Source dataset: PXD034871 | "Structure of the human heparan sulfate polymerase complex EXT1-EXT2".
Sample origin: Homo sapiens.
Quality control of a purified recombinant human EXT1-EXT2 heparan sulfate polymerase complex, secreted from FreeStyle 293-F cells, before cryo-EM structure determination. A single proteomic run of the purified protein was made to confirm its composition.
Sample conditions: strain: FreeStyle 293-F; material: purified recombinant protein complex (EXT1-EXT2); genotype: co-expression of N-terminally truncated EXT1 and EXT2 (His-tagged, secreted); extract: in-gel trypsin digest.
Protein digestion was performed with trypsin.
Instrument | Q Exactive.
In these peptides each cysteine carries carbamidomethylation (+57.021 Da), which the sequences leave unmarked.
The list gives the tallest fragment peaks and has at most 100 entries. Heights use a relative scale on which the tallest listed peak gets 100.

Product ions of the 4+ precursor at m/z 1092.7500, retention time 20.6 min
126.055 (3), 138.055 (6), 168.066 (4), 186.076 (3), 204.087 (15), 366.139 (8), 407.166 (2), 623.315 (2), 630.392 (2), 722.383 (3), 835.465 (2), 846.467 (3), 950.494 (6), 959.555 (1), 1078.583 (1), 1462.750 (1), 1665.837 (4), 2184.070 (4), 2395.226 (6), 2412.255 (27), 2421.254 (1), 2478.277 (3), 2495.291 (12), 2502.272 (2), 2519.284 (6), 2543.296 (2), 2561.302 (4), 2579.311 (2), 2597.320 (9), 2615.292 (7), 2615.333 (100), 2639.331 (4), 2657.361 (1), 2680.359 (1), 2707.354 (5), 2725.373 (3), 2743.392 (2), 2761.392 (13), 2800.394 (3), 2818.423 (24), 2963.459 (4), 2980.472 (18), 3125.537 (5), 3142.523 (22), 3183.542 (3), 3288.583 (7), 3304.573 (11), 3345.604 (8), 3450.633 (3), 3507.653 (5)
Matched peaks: 630.392 y6+, 846.467 y8+ +SE, 959.555 y9+ +L, 623.315 b6+, 722.383 b7+ +V, 835.465 b8+ +L, 950.494 b9+ +D, 1078.583 b10+ +K, 138.055 HexNAc fragment, 168.066 HexNAc-2H2O, 186.076 HexNAc-H2O, 204.087 HexNAc, 366.139 HexHexNAc, 2412.255 Y0+, 2615.333 Y1+, 2761.392 Y1+Fuc+, 2818.423 Y2+, 2980.472 Y3+, 3142.523 Y4+, 3304.573 Y5+
Peptide: HGESVLVLDKCTNLSEGVLSVR with an N-glycan of about 1956 Da, composition not settled
How sure: fairly confident, 90%
Measured neutral mass: 4366.971 Da